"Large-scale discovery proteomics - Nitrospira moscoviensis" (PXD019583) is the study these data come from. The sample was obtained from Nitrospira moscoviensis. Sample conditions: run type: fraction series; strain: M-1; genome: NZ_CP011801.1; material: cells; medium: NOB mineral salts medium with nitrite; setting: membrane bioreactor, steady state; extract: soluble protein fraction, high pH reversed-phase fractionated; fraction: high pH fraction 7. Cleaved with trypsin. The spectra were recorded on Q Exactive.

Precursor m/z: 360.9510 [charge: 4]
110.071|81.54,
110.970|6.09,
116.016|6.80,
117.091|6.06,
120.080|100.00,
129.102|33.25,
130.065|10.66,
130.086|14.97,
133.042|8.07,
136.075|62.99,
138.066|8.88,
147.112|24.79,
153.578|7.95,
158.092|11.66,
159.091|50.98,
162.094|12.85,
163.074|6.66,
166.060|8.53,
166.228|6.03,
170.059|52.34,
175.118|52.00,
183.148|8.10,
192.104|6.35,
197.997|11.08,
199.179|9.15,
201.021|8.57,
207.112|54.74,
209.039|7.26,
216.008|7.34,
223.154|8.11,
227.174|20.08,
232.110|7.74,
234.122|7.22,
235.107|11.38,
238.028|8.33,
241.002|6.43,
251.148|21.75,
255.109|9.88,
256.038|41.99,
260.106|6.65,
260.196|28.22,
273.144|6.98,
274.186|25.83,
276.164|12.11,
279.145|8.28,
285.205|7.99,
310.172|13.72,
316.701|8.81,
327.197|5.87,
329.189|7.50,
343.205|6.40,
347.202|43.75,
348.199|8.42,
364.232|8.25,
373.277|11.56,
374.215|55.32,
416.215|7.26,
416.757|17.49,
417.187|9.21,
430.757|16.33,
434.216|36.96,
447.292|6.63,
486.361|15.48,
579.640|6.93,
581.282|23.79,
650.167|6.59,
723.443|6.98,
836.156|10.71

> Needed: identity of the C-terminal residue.
Arginine, written R.

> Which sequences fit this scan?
{"DRKPIHLFC[Carbamidomethyl]VR": "very strong, 99%"}

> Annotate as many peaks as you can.
120.080  immonium F
110.071  immonium H
374.215  b6^2+
175.118  y1
434.216  y3
274.186  y2
581.282  y4
430.757  b7^2+
158.092  y1-NH3
255.109  b2-NH3
417.187  y3-NH3
348.199  int. PIH
364.232  int. IHL
133.042  immonium C(cam)
416.215  y6^2+
192.104  b3-NH3^2+